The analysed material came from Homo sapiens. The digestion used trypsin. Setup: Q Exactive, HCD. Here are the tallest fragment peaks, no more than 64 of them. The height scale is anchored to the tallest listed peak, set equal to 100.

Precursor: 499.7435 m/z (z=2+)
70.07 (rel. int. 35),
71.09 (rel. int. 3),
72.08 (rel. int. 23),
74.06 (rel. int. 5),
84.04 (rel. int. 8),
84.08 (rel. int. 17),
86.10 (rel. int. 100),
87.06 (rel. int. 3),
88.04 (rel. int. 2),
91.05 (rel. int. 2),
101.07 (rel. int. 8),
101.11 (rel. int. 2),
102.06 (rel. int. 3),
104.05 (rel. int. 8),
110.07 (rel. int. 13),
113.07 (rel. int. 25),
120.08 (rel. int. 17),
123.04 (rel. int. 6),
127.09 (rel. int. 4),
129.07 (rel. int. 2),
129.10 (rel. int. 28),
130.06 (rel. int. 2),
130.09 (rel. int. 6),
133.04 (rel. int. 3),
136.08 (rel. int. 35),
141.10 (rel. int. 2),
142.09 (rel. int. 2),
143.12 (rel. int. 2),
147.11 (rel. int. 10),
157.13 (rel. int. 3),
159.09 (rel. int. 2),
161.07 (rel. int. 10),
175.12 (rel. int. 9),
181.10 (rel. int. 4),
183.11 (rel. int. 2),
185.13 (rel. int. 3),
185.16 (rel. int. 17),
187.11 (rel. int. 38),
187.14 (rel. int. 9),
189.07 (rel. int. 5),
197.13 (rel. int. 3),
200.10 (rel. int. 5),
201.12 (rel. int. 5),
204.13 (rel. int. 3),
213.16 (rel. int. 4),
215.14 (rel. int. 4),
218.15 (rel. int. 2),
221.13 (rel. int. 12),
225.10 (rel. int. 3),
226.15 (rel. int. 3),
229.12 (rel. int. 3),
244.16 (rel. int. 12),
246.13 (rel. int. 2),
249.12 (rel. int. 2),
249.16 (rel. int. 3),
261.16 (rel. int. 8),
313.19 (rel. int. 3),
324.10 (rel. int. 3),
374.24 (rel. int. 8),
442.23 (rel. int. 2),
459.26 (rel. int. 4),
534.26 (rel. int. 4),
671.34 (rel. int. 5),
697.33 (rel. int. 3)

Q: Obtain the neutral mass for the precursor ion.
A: Applying (m/z − 1.00728) × 2 yields 997.472 Da.

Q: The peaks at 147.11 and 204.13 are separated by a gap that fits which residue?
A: Observed difference: 57.02. Matching residue: glycine (G). Residue mass: 57.02.

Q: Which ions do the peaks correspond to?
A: 147.11 (y1 +K); 204.13 (y2 +G); 261.16 (y3 +G); 374.24 (y4 +L); 697.33 (y6 +YC[+57.0215]); 189.07 (b2 +GM); 129.10 (y1-H2O); 130.09 (y1-NH3); 187.11 (y2-NH3); 161.07 (a2); 324.10 (YC[+57.0215] internal); 84.08 (imm K-NH3); 86.10 (imm L/I); 101.11 (imm K); 104.05 (imm M); 133.04 (imm C(cam)); 136.08 (imm Y)

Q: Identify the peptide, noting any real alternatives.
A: {"GMIYC[+57.0215]LGGK": "99%"}

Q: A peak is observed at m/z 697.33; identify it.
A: m/z: 697.33 | Ion: y6 | Description: the last 6 residues (YCLGGK), charge 1+

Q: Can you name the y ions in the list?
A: y1, y2, y3, y4 and y6.

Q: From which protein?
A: Kelch-like protein 41 (KLHL41, O60662), residues 447 to 455.

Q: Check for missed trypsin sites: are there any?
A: It has none.